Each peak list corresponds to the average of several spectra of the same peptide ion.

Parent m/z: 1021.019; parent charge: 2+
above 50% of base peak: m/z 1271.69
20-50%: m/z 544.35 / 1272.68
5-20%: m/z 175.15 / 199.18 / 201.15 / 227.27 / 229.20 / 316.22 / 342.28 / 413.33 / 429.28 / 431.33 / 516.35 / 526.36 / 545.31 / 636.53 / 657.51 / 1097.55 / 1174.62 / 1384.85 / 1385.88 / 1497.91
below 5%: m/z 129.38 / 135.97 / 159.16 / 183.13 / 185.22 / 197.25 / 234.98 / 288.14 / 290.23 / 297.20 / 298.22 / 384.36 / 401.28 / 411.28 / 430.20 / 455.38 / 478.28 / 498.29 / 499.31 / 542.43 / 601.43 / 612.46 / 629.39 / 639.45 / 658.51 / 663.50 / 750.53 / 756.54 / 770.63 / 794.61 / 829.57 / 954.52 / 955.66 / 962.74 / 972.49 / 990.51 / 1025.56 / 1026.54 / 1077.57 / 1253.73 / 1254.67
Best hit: DLSDIIIPPSPVMFPEDR 99%
Chemical formula: C92H145N21O29S
Intensity explained: 74%
Bond coverage: 13 of 17
Residues the ladder does not order: D1-L2, P11-M13, P15-E16
Identified fragments: 1271.69 is y11; 1272.68 is y11 M+1; 544.35 is b5; 636.53 is y11^2; 516.35 is y4; 431.33 is b4; 657.51 is b6; 1384.85 is y12; 229.20 is b2; 201.15 is a2; 1174.62 is y10; 316.22 is b3; 526.36 is b5-18; 1385.88 is y12 M+1; 175.15 is y1; 413.33 is b4-18; 545.31 is b5 M+1; 499.31 is y4-17; 298.22 is b3-18; 1077.57 is y9; 663.50 is y5; 1254.67 is y11-17; 498.29 is y4-18; 972.49 is y8-18; 658.51 is b6 M+1; 639.45 is b6-18; 290.23 is y2; 401.28 is y3-18; 629.39 is a6; 288.14 is a3; 990.51 is y8; 770.63 is b7; 1253.73 is y11-18

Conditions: Organism of origin: Zea mays. These are HCD spectra. Fragment m/z values are accurate only to about 0.5.